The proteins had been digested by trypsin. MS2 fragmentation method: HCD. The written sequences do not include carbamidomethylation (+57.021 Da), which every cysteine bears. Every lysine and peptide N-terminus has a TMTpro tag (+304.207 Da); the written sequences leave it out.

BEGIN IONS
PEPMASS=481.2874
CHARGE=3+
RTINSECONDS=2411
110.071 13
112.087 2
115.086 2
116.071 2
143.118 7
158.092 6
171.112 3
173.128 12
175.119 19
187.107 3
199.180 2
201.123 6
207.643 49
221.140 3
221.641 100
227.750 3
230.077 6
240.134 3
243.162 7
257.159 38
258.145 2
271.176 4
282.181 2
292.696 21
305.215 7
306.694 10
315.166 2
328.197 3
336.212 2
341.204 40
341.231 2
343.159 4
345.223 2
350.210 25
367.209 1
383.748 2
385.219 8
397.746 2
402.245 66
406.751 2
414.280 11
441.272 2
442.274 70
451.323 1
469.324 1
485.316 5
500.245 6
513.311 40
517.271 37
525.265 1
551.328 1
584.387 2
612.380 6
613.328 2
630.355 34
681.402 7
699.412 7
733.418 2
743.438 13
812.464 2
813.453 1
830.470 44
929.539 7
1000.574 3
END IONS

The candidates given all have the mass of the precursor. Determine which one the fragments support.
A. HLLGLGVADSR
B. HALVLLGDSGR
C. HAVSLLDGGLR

C, namely HAVSLLDGGLR.

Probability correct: 99%
Annotation:
mz,ion
110.071,immonium H
112.087,immonium R-NH3
143.118,int. AV-CO
158.092,y_1-NH3+
171.112,int. AV
173.128,int. SL-CO
175.119,y_1+
187.107,int. VS
201.123,int. SL
221.641,b_1++
230.077,int. DGG
240.134,int. AVS-H2O
257.159,b_2++
258.145,int. AVS
271.176,y_2-NH3+
305.215,tag ion
306.694,b_3++
328.197,y_3-NH3+
341.204,b_4-H2O++
343.159,int. LDGG
345.223,y_3+
350.210,b_4++
385.219,y_4-NH3+
397.746,b_5-H2O++
402.245,y_4+
406.751,b_5++
414.280,a_1+
442.274,b_1+
485.316,a_2+
500.245,y_5-NH3+
513.311,b_2+
517.271,y_5+
584.387,a_3+
612.380,b_3+
613.328,y_6-NH3+
630.355,y_6+
681.402,b_4-H2O+
699.412,b_4+
743.438,y_7+
812.464,y_8-H2O+
813.453,y_8-NH3+
830.470,y_8+
929.539,y_9+
1000.574,y_10+